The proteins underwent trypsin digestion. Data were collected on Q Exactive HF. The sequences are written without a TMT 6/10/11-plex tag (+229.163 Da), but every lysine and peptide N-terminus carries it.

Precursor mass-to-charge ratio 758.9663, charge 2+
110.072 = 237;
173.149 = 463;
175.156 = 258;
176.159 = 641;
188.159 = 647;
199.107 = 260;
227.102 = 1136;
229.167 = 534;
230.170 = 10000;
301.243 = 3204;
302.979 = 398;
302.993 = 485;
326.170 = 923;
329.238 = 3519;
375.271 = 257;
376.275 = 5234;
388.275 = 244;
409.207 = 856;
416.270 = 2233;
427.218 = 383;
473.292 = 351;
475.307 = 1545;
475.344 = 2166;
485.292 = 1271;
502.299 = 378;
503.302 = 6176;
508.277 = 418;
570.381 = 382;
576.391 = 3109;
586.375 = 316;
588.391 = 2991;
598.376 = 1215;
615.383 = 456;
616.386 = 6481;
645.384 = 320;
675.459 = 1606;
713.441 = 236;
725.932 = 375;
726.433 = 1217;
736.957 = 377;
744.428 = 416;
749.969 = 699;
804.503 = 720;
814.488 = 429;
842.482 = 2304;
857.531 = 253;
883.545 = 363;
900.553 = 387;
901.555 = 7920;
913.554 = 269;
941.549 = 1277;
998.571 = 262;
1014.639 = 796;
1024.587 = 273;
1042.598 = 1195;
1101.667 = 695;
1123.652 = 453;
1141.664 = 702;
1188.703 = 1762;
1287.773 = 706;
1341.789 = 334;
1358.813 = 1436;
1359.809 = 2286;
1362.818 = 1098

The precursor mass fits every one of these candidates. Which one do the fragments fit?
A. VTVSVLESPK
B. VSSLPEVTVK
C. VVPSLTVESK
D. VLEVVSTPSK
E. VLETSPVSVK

B = VSSLPEVTVK. The number of matched b and y ions is 6 for A, 18 for B, 4 for C, 4 for D and 6 for E.

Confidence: almost certain, 99%
Matched peaks: 199.107 [internal PE-CO], 227.102 [internal PE], 230.170 [whole tag], 301.243 [a1], 326.170 [internal PEV], 329.238 [b1], 376.275 [y1], 388.275 [a2], 416.270 [b2], 427.218 [internal SLPE], 475.307 [a3], 475.344 [y2], 485.292 [b3-H2O], 503.302 [b3], 576.391 [y3], 588.391 [a4], 598.376 [b4-H2O], 616.386 [b4], 675.459 [y4], 713.441 [b5], 749.969 [parent-H2O++], 804.503 [y5], 814.488 [a6], 842.482 [b6], 883.545 [y6-H2O], 901.555 [y6], 913.554 [a7], 941.549 [b7], 1014.639 [y7], 1024.587 [b8-H2O], 1042.598 [b8], 1101.667 [y8], 1123.652 [b9-H2O], 1141.664 [b9], 1188.703 [y9]